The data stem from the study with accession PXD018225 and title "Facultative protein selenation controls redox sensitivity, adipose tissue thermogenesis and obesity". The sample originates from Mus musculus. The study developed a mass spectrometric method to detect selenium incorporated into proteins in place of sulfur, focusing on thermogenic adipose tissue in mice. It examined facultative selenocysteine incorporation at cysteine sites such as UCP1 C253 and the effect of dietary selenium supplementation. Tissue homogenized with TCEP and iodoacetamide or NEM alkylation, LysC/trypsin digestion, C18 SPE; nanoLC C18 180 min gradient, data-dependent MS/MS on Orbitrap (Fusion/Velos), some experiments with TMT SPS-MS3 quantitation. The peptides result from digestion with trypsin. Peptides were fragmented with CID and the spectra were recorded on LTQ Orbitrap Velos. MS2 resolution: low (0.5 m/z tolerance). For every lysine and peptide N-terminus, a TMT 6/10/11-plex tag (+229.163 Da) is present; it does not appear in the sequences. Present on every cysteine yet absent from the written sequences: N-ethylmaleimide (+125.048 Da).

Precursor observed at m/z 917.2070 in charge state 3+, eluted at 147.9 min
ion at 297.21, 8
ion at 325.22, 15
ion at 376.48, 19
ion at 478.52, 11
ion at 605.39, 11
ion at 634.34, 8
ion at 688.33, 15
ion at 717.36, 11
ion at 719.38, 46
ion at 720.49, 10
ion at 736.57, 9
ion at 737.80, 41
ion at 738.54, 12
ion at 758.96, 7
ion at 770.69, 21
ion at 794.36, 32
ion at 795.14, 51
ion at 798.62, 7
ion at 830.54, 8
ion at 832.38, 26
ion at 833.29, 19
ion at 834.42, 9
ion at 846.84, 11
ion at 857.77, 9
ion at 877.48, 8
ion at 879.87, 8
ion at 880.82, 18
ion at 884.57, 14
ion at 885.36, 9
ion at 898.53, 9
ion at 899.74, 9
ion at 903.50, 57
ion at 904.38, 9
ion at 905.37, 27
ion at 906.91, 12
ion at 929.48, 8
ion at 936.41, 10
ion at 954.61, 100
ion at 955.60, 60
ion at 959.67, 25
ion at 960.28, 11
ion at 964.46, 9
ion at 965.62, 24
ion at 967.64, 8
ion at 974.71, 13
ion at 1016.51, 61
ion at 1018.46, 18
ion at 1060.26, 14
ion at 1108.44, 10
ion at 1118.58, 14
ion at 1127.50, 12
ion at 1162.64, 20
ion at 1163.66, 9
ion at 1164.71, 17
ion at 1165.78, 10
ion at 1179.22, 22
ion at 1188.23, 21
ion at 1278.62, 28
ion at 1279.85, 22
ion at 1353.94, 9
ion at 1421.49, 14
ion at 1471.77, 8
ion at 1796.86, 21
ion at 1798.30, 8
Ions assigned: 376.48: y1, 719.38: y3, 832.38: y4, 903.50: y5, 974.71: y6, 1162.64: y8, 1471.77: y11, 736.57: y11²⁺, 898.53: y14²⁺, 770.69: b5, 954.61: b7, 1164.71: b9, 1278.62: b10, 737.80: b12²⁺, 794.36: b13²⁺, 959.67: b17²⁺, 1016.51: b18²⁺, 879.87: b15-H2O²⁺, 688.33: y10²⁺ or b11²⁺, 720.49: y3 iso1, 904.38: y5 iso1, 955.60: b7 iso1, 1163.66: y8 iso1, 1165.78: b9 iso1
Best candidate: TLVNLLAPLNPVLSTAALDCK, probability 0.99
Bonds covered: 11 of 20
Protein match: Large ribosomal subunit protein mL65 (Mrps30, Q9D0G0)
Location: 177-197
Precursor neutral mass: 2748.599 Da
Order not fixed by the main ion series: T1-L5, L6-A7, P8-L9, P11-V12, S14-T15, D19-C20